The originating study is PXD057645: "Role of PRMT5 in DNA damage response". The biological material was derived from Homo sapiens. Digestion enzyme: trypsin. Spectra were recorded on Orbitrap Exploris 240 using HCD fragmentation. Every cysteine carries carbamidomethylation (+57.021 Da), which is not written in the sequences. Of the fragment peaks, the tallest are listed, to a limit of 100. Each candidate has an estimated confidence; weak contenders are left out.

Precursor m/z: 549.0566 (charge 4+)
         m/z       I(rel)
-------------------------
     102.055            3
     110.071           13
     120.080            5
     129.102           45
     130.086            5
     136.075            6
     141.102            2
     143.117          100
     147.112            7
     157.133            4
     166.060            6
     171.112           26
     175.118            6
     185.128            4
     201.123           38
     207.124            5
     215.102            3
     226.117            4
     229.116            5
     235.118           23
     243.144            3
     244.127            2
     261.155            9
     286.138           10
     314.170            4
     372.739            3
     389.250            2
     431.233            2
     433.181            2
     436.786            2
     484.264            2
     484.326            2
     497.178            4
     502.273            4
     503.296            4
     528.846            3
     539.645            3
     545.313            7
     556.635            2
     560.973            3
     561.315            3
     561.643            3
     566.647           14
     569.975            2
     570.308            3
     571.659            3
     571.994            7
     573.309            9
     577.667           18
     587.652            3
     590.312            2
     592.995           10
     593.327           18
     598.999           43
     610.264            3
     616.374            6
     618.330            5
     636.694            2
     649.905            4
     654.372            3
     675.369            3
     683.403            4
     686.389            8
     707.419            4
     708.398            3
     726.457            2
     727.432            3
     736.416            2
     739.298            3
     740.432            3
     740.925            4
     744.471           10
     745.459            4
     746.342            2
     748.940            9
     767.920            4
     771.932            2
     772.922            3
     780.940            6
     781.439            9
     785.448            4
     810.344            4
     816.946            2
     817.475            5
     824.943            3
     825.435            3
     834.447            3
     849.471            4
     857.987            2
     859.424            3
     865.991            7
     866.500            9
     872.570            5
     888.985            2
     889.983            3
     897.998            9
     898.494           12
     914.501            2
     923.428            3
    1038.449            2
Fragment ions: a2 (143.117), y1-H2O (129.102), y15(3+) (598.999), internal-DI-CO (201.123), b2 (171.112), internal-PH (235.118), y14(3+) (566.647), immonium H (110.071), y15(2+) 13C (898.494), y6 (744.471), b3 (286.138), y13(2+) 13C (781.439), y2 (261.155), y13-CH4SO(2+) (748.940), y15(2+) (897.998), y15-CH4SO(2+) (865.991), y1 (147.112), y5 (616.374), y13(2+) (780.940), internal-DI (229.116), y7 (872.570), y14-CH4SO(2+) (817.475), internal-PH-CO (207.124), y1-NH3 (130.086), internal-AL (185.128), y4 (503.296), y14(2+) (849.471), internal-IEA (314.170), internal-AL-CO (157.133), y12(2+) (707.419), internal-PHM(+15.99)D (497.178), y11(2+) (649.905), y2-H2O (243.144), y9(2+) (528.846), immonium E (102.055), y6(2+) (372.739), internal-PHM(+15.99)DI (610.264), internal-VD (215.102), internal-KKLN (484.326), y3 (389.250), y13-H2O(2+) (771.932), y15-H2O(2+) (888.985), y2-NH3 (244.127), y7(2+) (436.786), y16(3+) (636.694)
Proposed peptides:
1. AVDIPHM(+15.99)DIEALKKLNKNK (0.99)
Molecular formula: C96H165N27O29S
Calculated mass: 2192.1987 Da
Intensity explained: 67%
Bonds covered: 15 of 18
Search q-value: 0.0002
Protein match: Large ribosomal subunit protein uL1 (RPL10A, P62906)
Protein positions: 79-97
Observed mass: 2192.197 Da
Residues whose order the peaks leave open: A1-V2, I9-E10, A11-L12